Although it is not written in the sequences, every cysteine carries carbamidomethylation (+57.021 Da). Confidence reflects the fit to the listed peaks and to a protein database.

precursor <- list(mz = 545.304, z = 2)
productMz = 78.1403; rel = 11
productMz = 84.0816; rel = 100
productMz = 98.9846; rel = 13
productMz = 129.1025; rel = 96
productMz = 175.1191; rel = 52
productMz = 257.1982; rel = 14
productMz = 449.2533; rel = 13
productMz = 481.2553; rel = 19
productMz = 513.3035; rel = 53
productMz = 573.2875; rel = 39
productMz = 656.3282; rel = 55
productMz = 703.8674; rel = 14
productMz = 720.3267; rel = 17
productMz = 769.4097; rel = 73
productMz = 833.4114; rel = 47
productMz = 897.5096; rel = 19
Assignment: KKLM[Oxidation]GFGHR [99%]
Molecular formula: C48H80N16O11S
Intensity explained: 77%
Backbone bonds with an ion: 5 of 8
Species: Frankia alni
Order not shown by the fragments: G5-H8
Fragment assignments:
productMz = 78.1403; rel = 11; ion = ?
productMz = 84.0816; rel = 100; ion = imm(K-NH3)
productMz = 98.9846; rel = 13; ion = ?
productMz = 129.1025; rel = 96; ion = ?
productMz = 175.1191; rel = 52; ion = y1
productMz = 257.1982; rel = 14; ion = b2
productMz = 449.2533; rel = 13; ion = ?
productMz = 481.2553; rel = 19; ion = y8^2+
productMz = 513.3035; rel = 53; ion = precursor-CH4SO^2+
productMz = 573.2875; rel = 39; ion = y5
productMz = 656.3282; rel = 55; ion = y6-CH4SO
productMz = 703.8674; rel = 14; ion = ?
productMz = 720.3267; rel = 17; ion = y6
productMz = 769.4097; rel = 73; ion = y7-CH4SO
productMz = 833.4114; rel = 47; ion = y7
productMz = 897.5096; rel = 19; ion = y8-CH4SO

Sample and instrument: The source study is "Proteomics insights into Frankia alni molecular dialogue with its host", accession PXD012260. Source organism: Frankia alni ACN14a. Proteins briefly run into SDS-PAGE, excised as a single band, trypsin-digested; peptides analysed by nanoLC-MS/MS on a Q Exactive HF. Sample conditions: strain: ACN14a. The protease used was trypsin.